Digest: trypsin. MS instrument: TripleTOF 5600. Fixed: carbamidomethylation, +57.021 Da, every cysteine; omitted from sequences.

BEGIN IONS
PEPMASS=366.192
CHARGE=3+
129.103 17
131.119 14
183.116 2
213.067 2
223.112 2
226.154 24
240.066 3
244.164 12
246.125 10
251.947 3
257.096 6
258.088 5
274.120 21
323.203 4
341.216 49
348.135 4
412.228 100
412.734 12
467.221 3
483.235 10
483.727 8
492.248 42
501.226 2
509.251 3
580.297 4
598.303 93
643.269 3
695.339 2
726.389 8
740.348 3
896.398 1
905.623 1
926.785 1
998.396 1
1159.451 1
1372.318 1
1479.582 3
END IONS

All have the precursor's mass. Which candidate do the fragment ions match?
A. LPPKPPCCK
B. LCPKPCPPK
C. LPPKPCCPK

The answer is B. Matched b and y ions by option: 1 for A, 7 for B and 2 for C.

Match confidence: very strong, 99%
Annotation:
244.164  y2
341.216  y3
598.303  y5
726.389  y6
412.228  y7^2
492.248  y8^2
274.120  b2
129.103  y1-18
226.154  y2-18
323.203  y3-18
483.235  y4-18
483.727  y8-17^2
467.221  b8-17^2
246.125  a2
258.088  internal-CP